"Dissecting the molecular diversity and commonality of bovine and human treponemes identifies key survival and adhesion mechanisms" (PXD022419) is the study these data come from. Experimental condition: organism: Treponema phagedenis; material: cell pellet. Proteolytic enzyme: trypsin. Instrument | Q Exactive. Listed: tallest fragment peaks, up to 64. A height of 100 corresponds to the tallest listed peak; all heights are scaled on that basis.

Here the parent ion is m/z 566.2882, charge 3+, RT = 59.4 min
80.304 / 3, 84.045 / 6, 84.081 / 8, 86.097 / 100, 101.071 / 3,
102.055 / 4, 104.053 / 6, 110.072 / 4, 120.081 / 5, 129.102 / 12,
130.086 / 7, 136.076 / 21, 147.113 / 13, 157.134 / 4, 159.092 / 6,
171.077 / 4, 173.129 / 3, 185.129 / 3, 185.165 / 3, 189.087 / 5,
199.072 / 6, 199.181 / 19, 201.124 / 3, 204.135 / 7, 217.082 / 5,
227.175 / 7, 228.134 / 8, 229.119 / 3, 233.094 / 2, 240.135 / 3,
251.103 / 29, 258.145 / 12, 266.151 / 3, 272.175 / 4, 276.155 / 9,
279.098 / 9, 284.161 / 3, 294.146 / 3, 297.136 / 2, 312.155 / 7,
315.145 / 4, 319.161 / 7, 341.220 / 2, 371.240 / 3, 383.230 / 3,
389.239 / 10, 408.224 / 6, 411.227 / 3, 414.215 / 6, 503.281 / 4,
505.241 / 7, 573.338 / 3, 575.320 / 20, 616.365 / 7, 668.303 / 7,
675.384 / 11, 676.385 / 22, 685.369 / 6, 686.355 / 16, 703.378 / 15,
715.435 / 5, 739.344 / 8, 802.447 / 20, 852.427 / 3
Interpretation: IAESEGYTMVLDLQK, 90%
Molecular formula: C74H121N17O26S | Theoretical neutral mass: 1695.8389 Da | Share of listed intensity explained: 38% | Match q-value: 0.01 | From protein: Outer membrane protein (FUT82_11225, A0A0B7GUJ8) | Protein positions: 133-147
Ions assigned:
- 147.113: y1+ +K
- 503.281: y4+ +DLQ
- 616.365: y5+ +L
- 715.435: y6+ +V
- 185.129: b2+ +IA
- 129.102: y1-H2O+
- 130.086: y1-NH3+
- 258.145: y2-NH3+
- 157.134: a2+
- 84.045: immonium E-H2O
- 84.081: immonium K-NH3
- 86.097: immonium L/I
- 101.071: immonium Q
- 102.055: immonium E
- 104.053: immonium M
- 136.076: immonium Y
Likely co-fragmented peptide: DYLAYWDGK (2+), giving y2+ 204.135, b2+ 279.098, y3+ 319.161, y4+ 505.241, y5+ 668.303, y6+ 739.344, y7+ 852.427